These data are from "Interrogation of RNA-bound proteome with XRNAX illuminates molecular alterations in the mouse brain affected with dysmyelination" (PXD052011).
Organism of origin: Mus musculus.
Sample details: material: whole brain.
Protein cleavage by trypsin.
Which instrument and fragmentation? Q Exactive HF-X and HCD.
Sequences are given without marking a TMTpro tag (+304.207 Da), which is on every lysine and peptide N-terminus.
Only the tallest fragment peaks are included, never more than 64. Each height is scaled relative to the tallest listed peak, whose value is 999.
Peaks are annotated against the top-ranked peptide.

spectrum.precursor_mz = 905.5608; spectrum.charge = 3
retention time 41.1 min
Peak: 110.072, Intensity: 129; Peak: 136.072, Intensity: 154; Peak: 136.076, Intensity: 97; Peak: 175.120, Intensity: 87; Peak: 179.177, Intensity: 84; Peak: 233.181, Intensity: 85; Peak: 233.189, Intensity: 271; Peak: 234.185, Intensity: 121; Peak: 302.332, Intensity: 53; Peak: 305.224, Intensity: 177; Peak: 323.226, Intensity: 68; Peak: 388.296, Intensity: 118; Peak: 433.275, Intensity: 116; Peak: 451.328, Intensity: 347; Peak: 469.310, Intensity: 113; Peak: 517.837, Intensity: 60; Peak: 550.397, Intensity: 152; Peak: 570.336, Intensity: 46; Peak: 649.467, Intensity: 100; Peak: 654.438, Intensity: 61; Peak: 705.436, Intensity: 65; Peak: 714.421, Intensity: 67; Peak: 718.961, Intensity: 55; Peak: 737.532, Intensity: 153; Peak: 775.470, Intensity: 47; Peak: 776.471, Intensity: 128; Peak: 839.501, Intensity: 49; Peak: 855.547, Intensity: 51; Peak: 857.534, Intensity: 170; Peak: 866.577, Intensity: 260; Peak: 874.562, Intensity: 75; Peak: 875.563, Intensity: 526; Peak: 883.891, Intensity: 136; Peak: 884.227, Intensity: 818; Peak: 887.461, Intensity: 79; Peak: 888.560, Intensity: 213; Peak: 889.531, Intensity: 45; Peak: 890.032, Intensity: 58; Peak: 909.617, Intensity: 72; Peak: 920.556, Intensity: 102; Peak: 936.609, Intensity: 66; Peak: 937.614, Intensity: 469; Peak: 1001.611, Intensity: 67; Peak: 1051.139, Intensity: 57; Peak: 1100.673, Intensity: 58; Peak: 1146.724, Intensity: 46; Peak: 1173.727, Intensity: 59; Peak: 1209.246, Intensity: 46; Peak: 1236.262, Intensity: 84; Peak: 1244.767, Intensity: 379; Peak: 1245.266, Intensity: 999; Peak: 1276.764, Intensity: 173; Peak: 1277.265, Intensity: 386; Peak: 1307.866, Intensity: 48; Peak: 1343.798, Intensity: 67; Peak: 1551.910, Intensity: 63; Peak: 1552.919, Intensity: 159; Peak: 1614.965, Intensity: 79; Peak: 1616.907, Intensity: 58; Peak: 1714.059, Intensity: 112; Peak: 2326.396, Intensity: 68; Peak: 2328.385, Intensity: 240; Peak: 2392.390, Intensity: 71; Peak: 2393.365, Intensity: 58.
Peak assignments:
ion	m/z
y1 +K	451.328
y2 +V	550.397
y3 +V	649.467
y5 +PE	875.563
y6 +K	1307.866
y6 2+	654.438
y7 2+ +E	718.961
y10 2+ +PPM[+15.9949]	889.531
b1 +K	737.532
b2 +E	866.577
b3 +A	937.614
b3 2+	469.310
b4 2+ +P	517.837
b8 2+	920.556
y10-CH4SO	1714.059
y10-CH4SO 2+	857.534
b7-CH4SO	1343.798
a3	909.617
p-CH4SO 3+	884.227
y10 2+ isotope	890.032
Possible sequences:
1) KEAPPM[+15.9949]EKPEVVK - near certain, 99%
Modifications: oxidation on M6
Formula: C98[13C]28H212N20[15N]8O33S
Theoretical neutral mass: 2713.6195 Da
Error: +15.1 ppm
Backbone bonds with an ion: 10 of 12
Protein match: Small ribosomal subunit protein uS19 (Rps15, P62843)
Measured neutral mass: 2713.661 Da
Residues the ladder does not order: P5-M6, P9-E10